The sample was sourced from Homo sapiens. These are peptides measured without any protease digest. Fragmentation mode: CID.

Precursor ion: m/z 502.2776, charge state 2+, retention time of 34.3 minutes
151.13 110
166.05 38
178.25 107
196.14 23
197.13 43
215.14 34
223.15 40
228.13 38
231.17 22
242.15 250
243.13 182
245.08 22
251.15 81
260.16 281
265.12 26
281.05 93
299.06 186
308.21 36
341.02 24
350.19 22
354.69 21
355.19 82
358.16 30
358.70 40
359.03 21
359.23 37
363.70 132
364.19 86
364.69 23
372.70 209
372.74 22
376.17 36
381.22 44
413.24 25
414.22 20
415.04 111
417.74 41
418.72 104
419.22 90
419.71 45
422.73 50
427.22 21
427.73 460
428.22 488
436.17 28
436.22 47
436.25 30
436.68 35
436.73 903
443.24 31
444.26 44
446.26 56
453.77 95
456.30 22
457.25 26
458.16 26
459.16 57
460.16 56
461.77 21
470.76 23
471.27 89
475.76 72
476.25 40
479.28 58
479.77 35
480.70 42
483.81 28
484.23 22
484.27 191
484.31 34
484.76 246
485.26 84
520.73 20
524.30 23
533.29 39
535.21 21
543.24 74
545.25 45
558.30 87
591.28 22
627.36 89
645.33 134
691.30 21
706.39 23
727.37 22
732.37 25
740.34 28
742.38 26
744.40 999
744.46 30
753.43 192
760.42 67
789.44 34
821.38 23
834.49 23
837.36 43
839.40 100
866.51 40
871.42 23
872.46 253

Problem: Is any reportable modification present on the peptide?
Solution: The answer is no.

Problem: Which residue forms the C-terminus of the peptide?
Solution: Residue: leucine or isoleucine (L/I).

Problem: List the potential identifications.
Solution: SRLNSSVQL
Chance of being right: 90%

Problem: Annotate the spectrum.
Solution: 228.13 = int(LN), 242.15 = y2-H2O, 243.13 = y2-NH3, 260.16 = y2, 359.23 = y3, 363.70 = b7-H2O 2+, 364.19 = b7-NH3 2+, 372.70 = b7 2+, 427.73 = b8-H2O 2+, 428.22 = b8-NH3 2+, 436.73 = b8 2+, 446.26 = y4, 471.27 = b4, 533.29 = y5, 558.30 = b5, 645.33 = b6, 727.37 = b7-NH3, 744.40 = b7, 760.42 = y7, 872.46 = b8
Looks chimeric with: NRVSAVDEL [z=2] - 376.17 = y3, 627.36 = b6, 732.37 = y7, 742.38 = b7, 871.42 = b8